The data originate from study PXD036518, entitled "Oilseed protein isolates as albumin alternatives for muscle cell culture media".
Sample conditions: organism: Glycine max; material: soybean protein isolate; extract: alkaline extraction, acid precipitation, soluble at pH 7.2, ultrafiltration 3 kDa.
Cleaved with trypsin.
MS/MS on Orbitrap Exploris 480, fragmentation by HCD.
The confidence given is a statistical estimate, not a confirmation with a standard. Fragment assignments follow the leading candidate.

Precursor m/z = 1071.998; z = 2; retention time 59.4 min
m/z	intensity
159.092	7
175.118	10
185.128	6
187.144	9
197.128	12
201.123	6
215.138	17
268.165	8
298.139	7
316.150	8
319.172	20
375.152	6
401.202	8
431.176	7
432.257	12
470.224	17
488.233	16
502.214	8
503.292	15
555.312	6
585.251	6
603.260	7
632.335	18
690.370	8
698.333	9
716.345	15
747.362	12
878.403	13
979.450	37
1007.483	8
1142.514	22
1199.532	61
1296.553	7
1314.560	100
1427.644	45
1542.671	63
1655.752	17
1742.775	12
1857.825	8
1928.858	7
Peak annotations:
| m/z | ion |
|---|---|
| 175.118 | y1 |
| 319.172 | y3 |
| 432.257 | y4 |
| 503.292 | y5 |
| 632.335 | y6 |
| 747.362 | y7 |
| 878.403 | y8 |
| 979.450 | y9 |
| 1142.514 | y10 |
| 1199.532 | y11 |
| 1314.560 | y12 |
| 1427.644 | y13 |
| 1542.671 | y14 |
| 1655.752 | y15 |
| 1742.775 | y16 |
| 1857.825 | y17 |
| 1928.858 | y18 |
| 215.138 | b2 |
| 401.202 | b4 |
| 488.233 | b5 |
| 716.345 | b7 |
| 1296.553 | y12-H2O |
| 197.128 | b2-H2O |
| 268.165 | b3-H2O |
| 470.224 | b5-H2O |
| 698.333 | b7-H2O |
| 187.144 | a2 |
| 185.128 | AL internal |
| 201.123 | SL internal |
| 298.139 | DSL-H2O internal |
| 316.150 | DSL internal |
| 375.152 | TADS internal |
| 431.176 | DSLD internal |
Candidates, best first:
  ITADSLDLDGYTMDEALGSR - 0.99
Modifications: none | Bonds covered: 17 of 19 | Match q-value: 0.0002 | Observed mass: 2141.981 Da | Residues the ladder does not order: I1-T2, G18-S19